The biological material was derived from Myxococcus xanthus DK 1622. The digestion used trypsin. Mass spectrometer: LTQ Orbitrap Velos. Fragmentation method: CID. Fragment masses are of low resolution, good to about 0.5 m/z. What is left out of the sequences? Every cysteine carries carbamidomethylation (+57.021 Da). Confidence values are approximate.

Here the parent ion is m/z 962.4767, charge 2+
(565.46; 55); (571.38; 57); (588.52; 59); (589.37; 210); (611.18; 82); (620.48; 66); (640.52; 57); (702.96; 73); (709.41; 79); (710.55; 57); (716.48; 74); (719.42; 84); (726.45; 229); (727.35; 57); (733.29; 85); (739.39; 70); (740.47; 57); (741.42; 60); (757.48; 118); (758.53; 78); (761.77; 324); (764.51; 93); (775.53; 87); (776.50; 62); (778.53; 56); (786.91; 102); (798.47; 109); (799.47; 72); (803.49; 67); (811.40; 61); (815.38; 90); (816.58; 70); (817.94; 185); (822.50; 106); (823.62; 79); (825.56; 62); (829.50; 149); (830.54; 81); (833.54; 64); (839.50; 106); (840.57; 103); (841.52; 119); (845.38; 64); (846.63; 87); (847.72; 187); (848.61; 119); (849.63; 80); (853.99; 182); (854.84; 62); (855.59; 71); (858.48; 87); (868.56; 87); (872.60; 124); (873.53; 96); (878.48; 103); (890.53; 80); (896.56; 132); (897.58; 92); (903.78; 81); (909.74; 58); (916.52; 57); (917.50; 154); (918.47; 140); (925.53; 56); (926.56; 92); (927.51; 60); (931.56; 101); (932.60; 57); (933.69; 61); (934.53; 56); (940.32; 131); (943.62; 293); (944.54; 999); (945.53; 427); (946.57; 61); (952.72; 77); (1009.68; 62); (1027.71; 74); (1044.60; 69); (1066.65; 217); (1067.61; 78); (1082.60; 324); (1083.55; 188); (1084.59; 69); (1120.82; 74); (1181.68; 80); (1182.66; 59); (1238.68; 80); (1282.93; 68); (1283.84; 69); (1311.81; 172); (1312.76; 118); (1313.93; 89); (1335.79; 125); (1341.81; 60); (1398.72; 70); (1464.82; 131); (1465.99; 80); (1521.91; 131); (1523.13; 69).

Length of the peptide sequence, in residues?
19 amino acid residues.

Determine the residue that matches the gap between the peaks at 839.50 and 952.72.
They sit 113.22 apart, and that matches leucine or isoleucine (L/I) (residue mass 113.08).

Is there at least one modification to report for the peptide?
No, none.

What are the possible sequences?
#1 FAALGPEGDGGLLHGLEDR (99%)

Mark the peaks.
589.37,y5
726.45,y6 +H
839.50,y7 +L
952.72,y8 +L
1009.68,y9 +G
1066.65,y10 +G
1181.68,y11 +D
1238.68,y12 +G
1464.82,y14 +PE
1521.91,y15 +G
761.77,y15++
858.48,b9
1335.79,b14
571.38,y5-H2O
709.41,y6-NH3
822.50,y7-NH3
944.54,a11
817.94,y16++ or b17++
727.35,y6 isotope
1182.66,y11 isotope
1465.99,y14 isotope